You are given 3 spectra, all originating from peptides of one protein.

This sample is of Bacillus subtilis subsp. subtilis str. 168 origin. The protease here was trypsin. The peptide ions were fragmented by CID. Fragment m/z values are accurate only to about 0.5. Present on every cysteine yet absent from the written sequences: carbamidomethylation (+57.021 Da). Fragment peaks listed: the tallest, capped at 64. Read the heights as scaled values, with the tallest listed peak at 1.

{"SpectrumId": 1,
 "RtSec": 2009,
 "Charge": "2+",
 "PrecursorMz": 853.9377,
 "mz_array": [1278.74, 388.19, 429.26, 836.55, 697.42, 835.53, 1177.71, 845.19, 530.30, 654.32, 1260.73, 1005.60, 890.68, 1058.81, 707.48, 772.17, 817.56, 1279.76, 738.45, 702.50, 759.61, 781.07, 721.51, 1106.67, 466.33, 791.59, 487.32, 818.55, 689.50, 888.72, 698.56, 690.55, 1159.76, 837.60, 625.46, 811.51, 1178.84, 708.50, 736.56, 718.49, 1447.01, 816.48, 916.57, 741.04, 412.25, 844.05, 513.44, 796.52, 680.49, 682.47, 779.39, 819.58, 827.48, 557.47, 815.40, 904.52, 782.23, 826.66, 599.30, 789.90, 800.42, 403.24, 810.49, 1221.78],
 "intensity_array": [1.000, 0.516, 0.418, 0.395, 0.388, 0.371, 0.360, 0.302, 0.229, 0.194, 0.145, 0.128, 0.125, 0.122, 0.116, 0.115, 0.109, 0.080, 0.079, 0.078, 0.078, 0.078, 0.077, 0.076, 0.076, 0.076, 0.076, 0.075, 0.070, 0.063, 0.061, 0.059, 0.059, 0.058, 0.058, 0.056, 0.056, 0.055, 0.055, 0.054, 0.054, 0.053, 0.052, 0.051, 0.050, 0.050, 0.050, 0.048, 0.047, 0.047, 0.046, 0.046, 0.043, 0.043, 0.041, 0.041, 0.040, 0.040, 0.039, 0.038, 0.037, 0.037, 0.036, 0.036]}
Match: LLDGTYKVDTATPANQ [firm, 99%]
Matched peaks:
412.25 y4-17
429.26 y4
530.30 y5
702.50 y7
741.04 y14^2+
772.17 b15-18^2+
791.59 b7
800.42 y8-17
817.56 y8
845.19 precursor-18^2+
890.68 b8
916.57 y9
1005.60 b9
1106.67 b10
1159.76 b11-18
1177.71 b11
1178.84 b11 iso1
1260.73 b12-18
1278.74 b12
1279.76 b12 iso1

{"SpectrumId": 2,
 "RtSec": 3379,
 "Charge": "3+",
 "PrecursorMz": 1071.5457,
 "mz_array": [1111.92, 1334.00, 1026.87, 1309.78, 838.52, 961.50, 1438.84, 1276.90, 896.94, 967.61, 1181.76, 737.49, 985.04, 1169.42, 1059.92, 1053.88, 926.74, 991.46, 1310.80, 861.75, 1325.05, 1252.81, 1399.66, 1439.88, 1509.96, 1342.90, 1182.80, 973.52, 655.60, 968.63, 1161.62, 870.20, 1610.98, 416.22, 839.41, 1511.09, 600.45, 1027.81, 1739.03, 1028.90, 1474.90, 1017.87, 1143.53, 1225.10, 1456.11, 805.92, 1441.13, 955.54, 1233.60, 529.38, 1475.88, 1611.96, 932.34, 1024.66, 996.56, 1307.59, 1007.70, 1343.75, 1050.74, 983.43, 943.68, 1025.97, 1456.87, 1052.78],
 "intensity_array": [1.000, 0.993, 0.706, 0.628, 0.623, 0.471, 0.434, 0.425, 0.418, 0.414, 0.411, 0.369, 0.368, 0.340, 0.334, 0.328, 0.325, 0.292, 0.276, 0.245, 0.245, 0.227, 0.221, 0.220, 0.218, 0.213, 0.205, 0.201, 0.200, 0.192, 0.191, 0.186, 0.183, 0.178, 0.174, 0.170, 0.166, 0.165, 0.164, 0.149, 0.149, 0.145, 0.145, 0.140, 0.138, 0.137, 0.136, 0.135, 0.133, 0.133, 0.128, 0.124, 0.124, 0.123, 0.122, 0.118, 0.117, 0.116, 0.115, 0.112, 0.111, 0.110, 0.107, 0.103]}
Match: EMASKNSQDGISLIQTAEGALTETHAILQR [firm, 99%]
Matched peaks:
416.22 y3
529.38 y4
600.45 y5
655.60 y12^2+
737.49 y6
805.92 y15^2+
838.52 y7
839.41 y7 iso1
870.20 y16^2+
926.74 y17^2+
932.34 y26^3+
943.68 b18-18^2+
961.50 y27^3+
967.61 y8
968.63 y8 iso1
973.52 b9-18
983.43 y18^2+
985.04 y28^3+
991.46 b9
1026.87 y19^2+
1050.74 y9-18
1111.92 y21^2+
1143.53 b11-18
1161.62 b11
1169.42 y22^2+
1181.76 y10
1182.80 y10 iso1
1233.60 y23^2+
1252.81 y11
1276.90 y24^2+
1307.59 b25^2+
1309.78 y12
1310.80 y12 iso1
1334.00 y25^2+
1342.90 b26^2+
1399.66 b27^2+
1438.84 y13
1439.88 y13 iso1
1441.13 y27^2+
1456.11 b28^2+
1474.90 b14
1475.88 b14 iso1
1509.96 y14
1511.09 y14 iso1
1610.98 y15
1611.96 y15 iso1
1739.03 y16

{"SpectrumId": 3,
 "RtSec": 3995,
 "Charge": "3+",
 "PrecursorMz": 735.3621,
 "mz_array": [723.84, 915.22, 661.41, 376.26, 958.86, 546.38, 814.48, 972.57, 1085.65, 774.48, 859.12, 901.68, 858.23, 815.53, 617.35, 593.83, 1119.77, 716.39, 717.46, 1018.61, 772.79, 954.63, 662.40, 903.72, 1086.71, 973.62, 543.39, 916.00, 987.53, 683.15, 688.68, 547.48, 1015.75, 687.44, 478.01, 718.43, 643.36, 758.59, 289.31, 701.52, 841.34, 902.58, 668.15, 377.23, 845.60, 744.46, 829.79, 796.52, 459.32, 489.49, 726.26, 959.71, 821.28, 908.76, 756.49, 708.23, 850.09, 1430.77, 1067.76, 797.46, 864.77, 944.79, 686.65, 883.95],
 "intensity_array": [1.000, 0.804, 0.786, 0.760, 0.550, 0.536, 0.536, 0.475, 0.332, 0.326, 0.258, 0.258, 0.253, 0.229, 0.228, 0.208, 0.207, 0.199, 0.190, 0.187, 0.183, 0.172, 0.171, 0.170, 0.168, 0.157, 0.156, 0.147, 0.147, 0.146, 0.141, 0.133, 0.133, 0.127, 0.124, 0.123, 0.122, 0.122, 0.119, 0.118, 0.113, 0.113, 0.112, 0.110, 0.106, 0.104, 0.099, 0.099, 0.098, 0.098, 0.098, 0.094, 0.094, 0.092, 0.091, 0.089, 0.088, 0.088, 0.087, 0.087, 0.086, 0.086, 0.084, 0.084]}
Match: QSIQDEISALTDEIDGISNR [firm, 99%]
Matched peaks:
289.31 y2
376.26 y3
377.23 y3 iso1
489.49 y4
543.39 b10^2+
546.38 y5
547.48 y5 iso1
593.83 b11^2+
661.41 y6
662.40 y6 iso1
701.52 b6
756.49 y7-18
772.79 b14^2+
774.48 y7
796.52 b7-18
814.48 b7
815.53 b7 iso1
915.22 b17^2+
954.63 b9-18
958.86 b18^2+
972.57 b9
973.62 b9 iso1
1015.75 b19^2+
1018.61 y9
1085.65 b10
1086.71 b10 iso1
1119.77 y10
1430.77 b13

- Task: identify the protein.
  Flagellin (hag, P02968).

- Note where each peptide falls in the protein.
  EMASKNSQDGISLIQTAEGALTETHAILQR (60-89), QSIQDEISALTDEIDGISNR (110-129), LLDGTYKVDTATPANQ (137-152).

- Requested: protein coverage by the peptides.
  66 of 304 residues covered (22%).